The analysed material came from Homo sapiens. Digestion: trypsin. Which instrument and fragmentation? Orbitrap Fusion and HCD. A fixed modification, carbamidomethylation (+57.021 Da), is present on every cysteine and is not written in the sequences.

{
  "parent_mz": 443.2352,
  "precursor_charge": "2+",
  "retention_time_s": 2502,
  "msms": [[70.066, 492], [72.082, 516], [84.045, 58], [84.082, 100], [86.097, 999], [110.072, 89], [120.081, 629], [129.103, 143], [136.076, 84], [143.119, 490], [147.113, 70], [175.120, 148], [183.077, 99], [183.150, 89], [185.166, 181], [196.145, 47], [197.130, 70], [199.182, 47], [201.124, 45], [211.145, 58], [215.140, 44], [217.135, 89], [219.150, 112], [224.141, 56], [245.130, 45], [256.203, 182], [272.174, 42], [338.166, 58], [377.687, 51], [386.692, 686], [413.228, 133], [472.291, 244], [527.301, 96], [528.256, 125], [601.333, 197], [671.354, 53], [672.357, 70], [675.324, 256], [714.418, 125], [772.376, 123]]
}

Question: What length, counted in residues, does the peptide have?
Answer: The peptide is 7 residues long.

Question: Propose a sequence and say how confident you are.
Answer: LPFDHTR [near certain, 98%]

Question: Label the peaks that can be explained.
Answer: imm(P) 70.066, imm(L/I) 86.097, imm(H) 110.072, imm(F) 120.081, y1 175.120, a2 183.150, b2 211.145, int(PF-CO) 217.135, int(PF) 245.130, y5 2+ 338.166, y6-H2O 2+ 377.687, y6 2+ 386.692, y3 413.228, y4 528.256, y5 675.324, y6 772.376

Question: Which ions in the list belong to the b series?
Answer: b2.

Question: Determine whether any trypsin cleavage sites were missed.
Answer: Zero missed sites.

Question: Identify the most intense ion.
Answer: The peak at m/z 86.097 is the ion imm(L/I), which here means the immonium ion of leucine or isoleucine.